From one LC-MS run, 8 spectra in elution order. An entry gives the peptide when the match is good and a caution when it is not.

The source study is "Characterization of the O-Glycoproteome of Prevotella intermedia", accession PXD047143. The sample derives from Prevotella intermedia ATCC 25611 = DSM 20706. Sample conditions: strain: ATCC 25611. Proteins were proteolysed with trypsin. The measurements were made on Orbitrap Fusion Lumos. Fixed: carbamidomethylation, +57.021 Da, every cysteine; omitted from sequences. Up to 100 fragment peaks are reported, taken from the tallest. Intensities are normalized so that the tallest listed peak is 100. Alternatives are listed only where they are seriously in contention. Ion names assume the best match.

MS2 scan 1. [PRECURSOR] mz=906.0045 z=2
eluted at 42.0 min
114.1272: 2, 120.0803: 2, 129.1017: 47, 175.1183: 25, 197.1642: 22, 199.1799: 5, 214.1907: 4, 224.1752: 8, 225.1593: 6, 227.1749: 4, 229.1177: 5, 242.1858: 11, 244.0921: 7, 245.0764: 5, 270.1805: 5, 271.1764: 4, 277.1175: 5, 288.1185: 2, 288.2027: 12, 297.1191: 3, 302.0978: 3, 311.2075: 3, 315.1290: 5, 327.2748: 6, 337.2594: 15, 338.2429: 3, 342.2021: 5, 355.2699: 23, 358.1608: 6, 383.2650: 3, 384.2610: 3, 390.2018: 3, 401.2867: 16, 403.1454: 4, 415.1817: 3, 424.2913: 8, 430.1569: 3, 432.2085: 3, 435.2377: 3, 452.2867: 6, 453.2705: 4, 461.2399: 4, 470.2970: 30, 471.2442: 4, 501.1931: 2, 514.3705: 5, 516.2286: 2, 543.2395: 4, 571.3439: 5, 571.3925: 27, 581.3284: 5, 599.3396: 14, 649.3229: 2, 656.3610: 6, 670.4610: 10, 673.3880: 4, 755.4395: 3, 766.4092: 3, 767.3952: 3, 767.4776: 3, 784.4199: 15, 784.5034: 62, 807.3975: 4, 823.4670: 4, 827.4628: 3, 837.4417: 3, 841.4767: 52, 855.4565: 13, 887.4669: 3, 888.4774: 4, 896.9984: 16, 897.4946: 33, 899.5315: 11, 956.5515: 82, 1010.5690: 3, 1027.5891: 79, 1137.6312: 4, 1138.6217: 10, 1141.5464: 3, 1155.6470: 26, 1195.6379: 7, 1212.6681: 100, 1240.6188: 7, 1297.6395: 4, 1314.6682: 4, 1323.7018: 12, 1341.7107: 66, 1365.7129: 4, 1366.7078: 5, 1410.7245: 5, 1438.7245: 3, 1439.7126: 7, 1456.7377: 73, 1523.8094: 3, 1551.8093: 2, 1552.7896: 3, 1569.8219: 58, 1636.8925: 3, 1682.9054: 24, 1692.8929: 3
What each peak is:
mz,ion
175.1183,y1
288.2027,y2
401.2867,y3
514.3705,y4
571.3925,y5
670.4610,y6
784.5034,y7
899.5315,y8
956.5515,y9
1027.5891,y10
1155.6470,y11
1212.6681,y12
1341.7107,y13
1456.7377,y14
1569.8219,y15
1682.9054,y16
242.1858,b2
355.2699,b3
470.2970,b4
599.3396,b5
656.3610,b6
784.4199,b7
855.4565,b8
1141.5464,b11
1240.6188,b12
1297.6395,b13
649.3229,b13^2+
1410.7245,b14
1523.8094,b15
1636.8925,b16
271.1764,y2-NH3
384.2610,y3-NH3
767.4776,y7-NH3
1010.5690,y10-NH3
1137.6312,y11-H2O
1138.6217,y11-NH3
1195.6379,y12-NH3
1323.7018,y13-H2O
1438.7245,y14-H2O
1439.7126,y14-NH3
1551.8093,y15-H2O
1552.7896,y15-NH3
224.1752,b2-H2O
225.1593,b2-NH3
337.2594,b3-H2O
338.2429,b3-NH3
452.2867,b4-H2O
453.2705,b4-NH3
581.3284,b5-H2O
766.4092,b7-H2O
767.3952,b7-NH3
837.4417,b8-H2O
214.1907,a2
327.2748,a3
571.3439,a5
827.4628,a8
896.9984,prec-H2O^2+
897.4946,prec-NH3^2+
199.1799,internal-LL-CO
227.1749,internal-LL
229.1177,internal-LD
244.0921,internal-AGD
245.0764,internal-DE
270.1805,internal-VGL
297.1191,internal-EGQ-H2O
302.0978,internal-DEG
315.1290,internal-EGQ
342.2021,internal-LLD
358.1608,internal-LDE
383.2650,internal-VGLL
415.1817,internal-LDEG
430.1569,internal-DEGQ
471.2442,internal-LLDE
Putative peptide: KLLDEGQAGDNVGLLLR - 99%
Share of listed intensity explained: 84%
Protein's organism: Prevotella intermedia

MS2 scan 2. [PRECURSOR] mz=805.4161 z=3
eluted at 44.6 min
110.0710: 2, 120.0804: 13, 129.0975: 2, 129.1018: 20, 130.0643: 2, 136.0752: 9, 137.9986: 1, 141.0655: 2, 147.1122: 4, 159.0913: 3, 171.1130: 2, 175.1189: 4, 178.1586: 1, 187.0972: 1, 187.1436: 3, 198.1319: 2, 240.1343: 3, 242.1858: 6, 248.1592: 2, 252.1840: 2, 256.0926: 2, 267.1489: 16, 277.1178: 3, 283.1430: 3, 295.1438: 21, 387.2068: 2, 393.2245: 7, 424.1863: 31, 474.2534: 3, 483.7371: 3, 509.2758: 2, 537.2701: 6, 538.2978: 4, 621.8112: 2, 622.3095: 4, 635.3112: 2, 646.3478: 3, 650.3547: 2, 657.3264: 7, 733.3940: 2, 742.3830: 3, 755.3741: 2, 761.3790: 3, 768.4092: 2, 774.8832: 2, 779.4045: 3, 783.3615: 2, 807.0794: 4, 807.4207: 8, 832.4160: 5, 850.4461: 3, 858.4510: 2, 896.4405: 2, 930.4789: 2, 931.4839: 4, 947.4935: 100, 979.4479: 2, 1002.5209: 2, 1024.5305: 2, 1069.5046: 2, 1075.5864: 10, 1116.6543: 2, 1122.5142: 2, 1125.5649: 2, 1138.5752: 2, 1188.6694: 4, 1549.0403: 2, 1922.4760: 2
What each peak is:
mz,ion
175.1189,y1
646.3478,y6
761.3790,y7
832.4160,y8
931.4839,y9
1002.5209,y10
483.7371,b8^2+
621.8112,b10^2+
657.3264,b11^2+
742.3830,b13^2+
187.1436,a2
110.0710,imm. H
136.0752,imm. Y
Putative peptide: TLEDHRVDYLAVAVADEGATLR - 90%
Share of listed intensity explained: 13%

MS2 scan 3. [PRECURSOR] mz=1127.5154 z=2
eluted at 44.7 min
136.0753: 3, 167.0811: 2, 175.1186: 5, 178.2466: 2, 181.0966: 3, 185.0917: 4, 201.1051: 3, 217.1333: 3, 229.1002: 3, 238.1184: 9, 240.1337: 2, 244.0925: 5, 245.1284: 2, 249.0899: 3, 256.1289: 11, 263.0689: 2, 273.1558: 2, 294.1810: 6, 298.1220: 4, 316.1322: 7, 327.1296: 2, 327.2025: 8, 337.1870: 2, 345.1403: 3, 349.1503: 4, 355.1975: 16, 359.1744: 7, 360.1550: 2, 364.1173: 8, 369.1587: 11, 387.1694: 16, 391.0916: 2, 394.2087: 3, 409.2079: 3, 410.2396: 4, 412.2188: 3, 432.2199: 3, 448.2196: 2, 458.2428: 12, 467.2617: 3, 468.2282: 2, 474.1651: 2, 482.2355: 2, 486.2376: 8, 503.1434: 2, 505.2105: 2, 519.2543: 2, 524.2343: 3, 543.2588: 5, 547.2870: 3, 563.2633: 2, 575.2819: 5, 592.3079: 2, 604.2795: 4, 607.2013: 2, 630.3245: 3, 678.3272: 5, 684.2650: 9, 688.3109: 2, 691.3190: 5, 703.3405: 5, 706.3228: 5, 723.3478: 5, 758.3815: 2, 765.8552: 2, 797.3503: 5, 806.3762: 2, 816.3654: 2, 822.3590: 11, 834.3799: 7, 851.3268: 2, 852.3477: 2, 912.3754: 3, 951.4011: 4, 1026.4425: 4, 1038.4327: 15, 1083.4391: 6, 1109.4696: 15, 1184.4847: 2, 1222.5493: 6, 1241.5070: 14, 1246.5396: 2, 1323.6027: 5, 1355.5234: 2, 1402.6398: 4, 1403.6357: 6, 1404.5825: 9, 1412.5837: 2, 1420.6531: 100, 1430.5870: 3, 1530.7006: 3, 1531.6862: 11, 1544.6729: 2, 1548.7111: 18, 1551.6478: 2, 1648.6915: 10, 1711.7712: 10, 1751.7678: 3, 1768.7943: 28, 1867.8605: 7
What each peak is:
mz,ion
175.1186,y1
432.2199,y3
563.2633,y4
691.3190,y6
822.3590,y7
951.4011,y8
1038.4327,y9
1109.4696,y10
1222.5493,y11
1323.6027,y12
1420.6531,y13
1548.7111,y14
1711.7712,y15
1768.7943,y16
1867.8605,y17
229.1002,b2
316.1322,b3
387.1694,b4
486.2376,b5
543.2588,b6
706.3228,b7
834.3799,b8
1402.6398,y13-H2O
1403.6357,y13-NH3
1530.7006,y14-H2O
1531.6862,y14-NH3
765.8552,y14-H2O^2+
1751.7678,y16-NH3
298.1220,b3-H2O
369.1587,b4-H2O
468.2282,b5-H2O
688.3109,b7-H2O
816.3654,b8-H2O
201.1051,a2
359.1744,a4
458.2428,a5
678.3272,a7
167.0811,internal-PS-H2O
185.0917,internal-PS
238.1184,internal-PSA-H2O
256.1289,internal-PSA
349.1503,internal-GYQ
355.1975,internal-PSAV
412.2188,internal-PSAVG
448.2196,internal-VGYQ
575.2819,internal-PSAVGY
136.0753,imm. Y
Putative peptide: MPSAVGYQPTLASEMGAMQER - 99%
Share of listed intensity explained: 70%
Protein's organism: Prevotella intermedia
Apparently also in the isolation window: NETM(ox)DPFYGTGNDICDDFK (2+, m/z 1127.95): b2 244.0925, y2 294.1810, b3 345.1403, y3 409.2079, y4 524.2343, b5 607.2013, y5 684.2650, y6 797.3503, b7 851.3268, y7 912.3754, y9 1083.4391, y10 1184.4847, y11 1241.5070, y13 1551.6478, y14 1648.6915

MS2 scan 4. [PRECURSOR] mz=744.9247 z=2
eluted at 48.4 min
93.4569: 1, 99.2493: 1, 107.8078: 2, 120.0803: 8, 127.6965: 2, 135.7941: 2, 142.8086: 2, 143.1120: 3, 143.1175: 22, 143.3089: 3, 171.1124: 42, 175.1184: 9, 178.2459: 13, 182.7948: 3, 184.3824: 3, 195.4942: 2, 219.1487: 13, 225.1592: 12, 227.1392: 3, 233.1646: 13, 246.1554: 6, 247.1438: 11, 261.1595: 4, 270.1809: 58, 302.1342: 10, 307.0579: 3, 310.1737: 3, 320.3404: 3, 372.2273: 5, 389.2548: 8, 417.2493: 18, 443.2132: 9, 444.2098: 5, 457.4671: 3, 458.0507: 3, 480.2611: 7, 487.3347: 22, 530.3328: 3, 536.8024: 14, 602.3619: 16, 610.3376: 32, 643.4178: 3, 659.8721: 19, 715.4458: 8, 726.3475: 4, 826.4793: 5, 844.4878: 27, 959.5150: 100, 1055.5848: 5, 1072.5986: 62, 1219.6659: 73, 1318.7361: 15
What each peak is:
mz,ion
175.1184,y1
246.1554,y2
487.3347,y4
602.3619,y5
715.4458,y6
844.4878,y7
959.5150,y8
480.2611,y8^2+
1072.5986,y9
536.8024,y9^2+
1219.6659,y10
610.3376,y10^2+
1318.7361,y11
659.8721,y11^2+
171.1124,b2
270.1809,b3
417.2493,b4
530.3328,b5
826.4793,y7-H2O
143.1175,a2
389.2548,a4
219.1487,internal-VF-CO
233.1646,internal-FI-CO
247.1438,internal-VF
261.1595,internal-FI
120.0803,imm. F
Putative peptide: GIVFIDEIDKIAR - 99%
Share of listed intensity explained: 85%
Protein's organism: Prevotella intermedia

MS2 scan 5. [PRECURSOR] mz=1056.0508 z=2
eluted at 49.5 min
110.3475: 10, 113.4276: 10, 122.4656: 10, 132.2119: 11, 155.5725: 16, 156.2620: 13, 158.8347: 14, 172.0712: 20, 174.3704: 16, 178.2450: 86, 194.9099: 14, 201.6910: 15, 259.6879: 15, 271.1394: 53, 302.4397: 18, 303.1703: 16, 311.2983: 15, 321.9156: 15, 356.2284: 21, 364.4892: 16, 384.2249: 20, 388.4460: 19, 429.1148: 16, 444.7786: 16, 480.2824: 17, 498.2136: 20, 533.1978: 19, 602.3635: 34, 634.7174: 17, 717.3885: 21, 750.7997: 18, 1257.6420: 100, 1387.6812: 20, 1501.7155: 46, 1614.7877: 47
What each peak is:
mz,ion
602.3635,y5
717.3885,y6
1257.6420,y11
1501.7155,y13
1614.7877,y14
172.0712,b2
271.1394,b3
384.2249,b4
480.2824,b5-NH3
356.2284,a4
Putative peptide: GNVLLLDEPTNDIDVNTLR - 90%
Share of listed intensity explained: 46%
Protein's organism: Prevotella intermedia

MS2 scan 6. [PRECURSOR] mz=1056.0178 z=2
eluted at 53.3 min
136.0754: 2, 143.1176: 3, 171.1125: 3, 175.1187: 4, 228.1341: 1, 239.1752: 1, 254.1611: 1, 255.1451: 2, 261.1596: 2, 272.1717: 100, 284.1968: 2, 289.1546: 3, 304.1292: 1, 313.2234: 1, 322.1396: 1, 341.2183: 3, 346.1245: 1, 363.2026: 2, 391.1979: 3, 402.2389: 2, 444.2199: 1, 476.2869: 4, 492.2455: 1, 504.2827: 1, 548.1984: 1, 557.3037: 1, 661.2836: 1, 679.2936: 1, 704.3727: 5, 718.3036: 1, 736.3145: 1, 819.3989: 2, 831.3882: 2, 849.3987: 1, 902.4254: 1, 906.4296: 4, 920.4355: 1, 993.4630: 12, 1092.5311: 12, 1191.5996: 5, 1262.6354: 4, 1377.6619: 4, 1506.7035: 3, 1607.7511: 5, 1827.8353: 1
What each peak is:
mz,ion
175.1187,y1
272.1717,y2
444.2199,y4
557.3037,y5
704.3727,y6
819.3989,y7
906.4296,y8
993.4630,y9
1092.5311,y10
1191.5996,y11
1262.6354,y12
1377.6619,y13
1506.7035,y14
1607.7511,y15
1827.8353,y17
171.1125,b2
284.1968,b3
341.2183,b4
504.2827,b5
849.3987,b8
920.4355,b9
254.1611,y2-H2O
255.1451,y2-NH3
831.3882,b8-H2O
902.4254,b9-H2O
143.1176,a2
313.2234,a4
476.2869,a5
261.1596,internal-FL
304.1292,internal-GYT-H2O
322.1396,internal-GYT
346.1245,internal-TED
136.0754,imm. Y
Putative peptide: GILGYTEDAVVSSDFLGDPR - 99%
Share of listed intensity explained: 91%

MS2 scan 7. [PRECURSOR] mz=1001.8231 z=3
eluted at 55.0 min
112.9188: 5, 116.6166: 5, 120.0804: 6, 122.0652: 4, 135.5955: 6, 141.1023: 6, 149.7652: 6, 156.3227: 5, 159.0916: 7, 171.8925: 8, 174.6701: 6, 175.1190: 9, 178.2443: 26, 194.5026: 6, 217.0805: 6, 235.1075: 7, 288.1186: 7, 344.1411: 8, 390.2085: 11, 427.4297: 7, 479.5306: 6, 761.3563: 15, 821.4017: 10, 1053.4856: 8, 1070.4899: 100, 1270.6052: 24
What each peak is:
mz,ion
175.1190,y1
390.2085,y3
1070.4899,y9
1270.6052,y11
821.4017,b7
761.3563,b14^2+
217.0805,internal-TD
235.1075,internal-AY
288.1186,internal-TDA
120.0804,imm. F
Putative peptide: KTAEDYLGQEVTDAVITVPAYFSDSQR - 60%

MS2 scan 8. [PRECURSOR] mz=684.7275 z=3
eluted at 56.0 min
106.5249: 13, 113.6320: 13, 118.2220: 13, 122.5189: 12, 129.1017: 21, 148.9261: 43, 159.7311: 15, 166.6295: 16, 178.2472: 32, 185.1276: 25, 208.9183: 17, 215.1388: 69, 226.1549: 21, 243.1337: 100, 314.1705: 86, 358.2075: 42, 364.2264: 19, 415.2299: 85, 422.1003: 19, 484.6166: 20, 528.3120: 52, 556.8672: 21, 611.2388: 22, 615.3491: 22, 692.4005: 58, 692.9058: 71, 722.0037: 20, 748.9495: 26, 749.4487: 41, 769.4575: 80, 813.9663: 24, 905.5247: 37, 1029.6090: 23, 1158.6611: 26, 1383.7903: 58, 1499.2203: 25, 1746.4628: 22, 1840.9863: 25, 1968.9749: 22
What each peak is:
mz,ion
358.2075,y4
415.2299,y5
528.3120,y6
769.4575,y9
1029.6090,y11
1158.6611,y12
1383.7903,y14
692.4005,y14^2+
748.9495,y15^2+
905.5247,y18^2+
243.1337,b2
314.1705,b3
129.1017,y1-H2O
215.1388,a2
185.1276,internal-AL
226.1549,internal-PK
615.3491,internal-PKEFI
692.9058,y14^2+ isotope
749.4487,y15^2+ isotope
Putative peptide: IEALEIPKEFIGAIIGPGGK - 99%
Share of listed intensity explained: 70%
Protein's organism: Prevotella intermedia